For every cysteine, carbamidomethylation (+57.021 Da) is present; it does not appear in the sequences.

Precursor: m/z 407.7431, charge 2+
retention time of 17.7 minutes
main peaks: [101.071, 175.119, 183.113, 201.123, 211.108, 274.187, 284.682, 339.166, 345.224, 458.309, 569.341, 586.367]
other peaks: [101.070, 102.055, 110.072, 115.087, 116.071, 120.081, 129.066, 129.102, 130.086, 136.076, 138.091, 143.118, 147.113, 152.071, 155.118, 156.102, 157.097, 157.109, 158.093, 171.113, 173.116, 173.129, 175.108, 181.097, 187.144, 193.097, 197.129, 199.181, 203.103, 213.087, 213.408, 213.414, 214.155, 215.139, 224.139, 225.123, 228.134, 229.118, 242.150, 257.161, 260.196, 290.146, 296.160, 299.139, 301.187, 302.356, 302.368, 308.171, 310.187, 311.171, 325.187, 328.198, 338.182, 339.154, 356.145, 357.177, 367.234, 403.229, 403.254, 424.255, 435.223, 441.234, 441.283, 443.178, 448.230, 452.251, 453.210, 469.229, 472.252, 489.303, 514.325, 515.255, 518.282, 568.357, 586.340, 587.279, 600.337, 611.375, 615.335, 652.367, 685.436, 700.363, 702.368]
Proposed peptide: EVQLAVR
Assignment confidence: 99%
Modified residues: none; Precursor mass error: +1.0 ppm; Explained intensity: 62%; Backbone bonds with an ion: 6 of 6; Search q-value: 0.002; Measured neutral mass: 813.472 Da; Residues the ladder does not order: none
Matched peaks:
  175.119 y1
  274.187 y2
  345.224 y3
  458.309 y4
  586.367 y5
  685.436 y6
  229.118 b2
  357.177 b3
  157.109 y1-H2O
  158.093 y1-NH3
  257.161 y2-NH3
  328.198 y3-NH3
  441.283 y4-NH3
  569.341 y5-NH3
  211.108 b2-H2O
  339.166 b3-H2O
  452.251 b4-H2O
  102.055 a1
  201.123 a2
  143.118 internal-AV-CO
  171.113 internal-AV
  214.155 internal-QL-CO
  228.134 internal-VQ
  242.150 internal-QL
  101.071 Q immonium

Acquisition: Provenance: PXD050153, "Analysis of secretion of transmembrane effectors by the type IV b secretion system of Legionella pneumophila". Species of origin: Legionella pneumophila. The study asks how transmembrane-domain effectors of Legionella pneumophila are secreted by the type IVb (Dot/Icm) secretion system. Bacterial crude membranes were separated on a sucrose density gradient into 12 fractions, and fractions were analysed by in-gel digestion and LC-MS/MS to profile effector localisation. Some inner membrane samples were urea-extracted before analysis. The protease used was trypsin. Setup: Q Exactive, HCD.